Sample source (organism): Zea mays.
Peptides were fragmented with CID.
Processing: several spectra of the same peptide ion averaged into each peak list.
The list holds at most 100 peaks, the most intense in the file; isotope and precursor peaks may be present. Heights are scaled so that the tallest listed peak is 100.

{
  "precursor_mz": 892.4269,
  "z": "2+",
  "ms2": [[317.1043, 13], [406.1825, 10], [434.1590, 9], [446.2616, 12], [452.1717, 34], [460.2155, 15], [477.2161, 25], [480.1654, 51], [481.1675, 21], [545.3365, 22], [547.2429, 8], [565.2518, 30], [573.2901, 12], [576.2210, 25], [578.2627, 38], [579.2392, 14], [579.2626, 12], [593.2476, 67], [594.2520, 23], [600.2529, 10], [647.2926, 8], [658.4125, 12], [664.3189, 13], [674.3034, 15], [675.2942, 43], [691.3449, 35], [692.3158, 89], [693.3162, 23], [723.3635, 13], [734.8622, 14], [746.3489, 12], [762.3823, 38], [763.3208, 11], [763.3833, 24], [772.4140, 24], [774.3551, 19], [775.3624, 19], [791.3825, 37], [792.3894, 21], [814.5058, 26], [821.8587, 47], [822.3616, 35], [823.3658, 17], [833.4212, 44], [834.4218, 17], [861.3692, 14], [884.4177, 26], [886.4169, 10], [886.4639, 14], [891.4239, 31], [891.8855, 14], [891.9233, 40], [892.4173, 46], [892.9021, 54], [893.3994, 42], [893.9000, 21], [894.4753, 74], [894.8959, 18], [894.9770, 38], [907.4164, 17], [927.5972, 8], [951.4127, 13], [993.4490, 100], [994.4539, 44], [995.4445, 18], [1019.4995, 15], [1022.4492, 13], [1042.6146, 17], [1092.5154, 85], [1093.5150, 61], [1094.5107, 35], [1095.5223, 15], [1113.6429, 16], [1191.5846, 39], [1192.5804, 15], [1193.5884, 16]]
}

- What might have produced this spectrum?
  SDNYLVVC[Carbamidomethyl]AALTAAC[Carbamidomethyl]R - near certain, 99%

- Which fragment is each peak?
  317.10 [b3], 406.18 [y3], 452.17 [a4], 477.22 [y4], 480.17 [b4], 481.17 [b4+i], 565.25 [a5], 576.22 [b5-NH3], 578.26 [y5], 579.26 [y5+i], 593.25 [b5], 594.25 [b5+i], 664.32 [a6], 674.30 [b6-H2O], 675.29 [b6-NH3], 691.34 [y6], 692.32 [b6], 693.32 [b6+i], 762.38 [y7], 763.38 [a7], 774.36 [b7-NH3], 775.36 [b7-NH3+i], 791.38 [b7], 792.39 [b7+i], 833.42 [y8], 834.42 [y8+i], 892.42 [parent²⁺], 951.41 [b8], 993.45 [y9], 994.45 [a9], 995.44 [a9+i], 1022.45 [b9], 1092.52 [y10], 1093.52 [y10+i], 1094.51 [y10+2i], 1095.52 [y10+3i], 1191.58 [y11], 1192.58 [y11+i], 1193.59 [y11+2i]

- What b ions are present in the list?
  b3, b4, b5, b6, b7, b8 and b9.

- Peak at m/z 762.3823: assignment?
  Peak m/z 762.3823 -> y7: the last 7 residues (ALTAACR), charge 1+.